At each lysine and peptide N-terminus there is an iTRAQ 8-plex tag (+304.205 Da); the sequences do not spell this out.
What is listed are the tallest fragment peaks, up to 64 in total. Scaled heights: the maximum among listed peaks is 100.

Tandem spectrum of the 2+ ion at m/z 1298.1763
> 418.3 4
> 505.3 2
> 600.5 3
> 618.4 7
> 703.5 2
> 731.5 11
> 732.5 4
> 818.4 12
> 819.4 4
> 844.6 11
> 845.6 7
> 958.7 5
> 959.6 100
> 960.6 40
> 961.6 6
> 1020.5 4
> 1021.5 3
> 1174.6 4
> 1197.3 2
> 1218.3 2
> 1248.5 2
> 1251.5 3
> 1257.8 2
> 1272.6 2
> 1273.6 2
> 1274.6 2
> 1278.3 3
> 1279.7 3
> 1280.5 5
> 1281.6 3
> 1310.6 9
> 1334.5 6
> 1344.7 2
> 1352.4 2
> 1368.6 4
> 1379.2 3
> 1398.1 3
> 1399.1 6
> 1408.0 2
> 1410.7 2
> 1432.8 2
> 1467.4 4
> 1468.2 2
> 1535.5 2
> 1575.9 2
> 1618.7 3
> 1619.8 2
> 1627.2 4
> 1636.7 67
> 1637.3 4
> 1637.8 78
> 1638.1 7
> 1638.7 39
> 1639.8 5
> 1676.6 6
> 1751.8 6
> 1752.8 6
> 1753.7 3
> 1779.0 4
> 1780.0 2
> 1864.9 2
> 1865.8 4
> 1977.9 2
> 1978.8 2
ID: ISLLLDPGSFVESDMFVEHR - strong
PTMs: only the fixed ones
Elemental formula: C110[13C]7H183N28[15N]O35S
Mass error: +0.9 ppm
Explained intensity: 54%
Bonds covered: 8 of 19
Species: Homo sapiens
Neutral mass: 2594.338 Da
Residues the ladder does not order: P7-E12, S13-D14, M15-R20
Ions assigned:
818.4  y6
1020.5  y8
1636.7  y14
1751.8  y15
1864.9  y16
1977.9  y17
418.3  b1
505.3  b2
618.4  b3
731.5  b4
844.6  b5
959.6  b6
1575.9  b12
1618.7  y14-H2O
600.5  b3-H2O
703.5  a4
732.5  b4 iso1
819.4  y6 iso1
845.6  b5 iso1
960.6  b6 iso1
1752.8  y15 iso1
1978.8  y17 iso1

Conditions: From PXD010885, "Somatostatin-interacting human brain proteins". The origin of the sample is Homo sapiens. Protease: trypsin. Which instrument and fragmentation? Orbitrap Fusion ETD and CID. Fragment masses are of low resolution, good to about 0.5 m/z.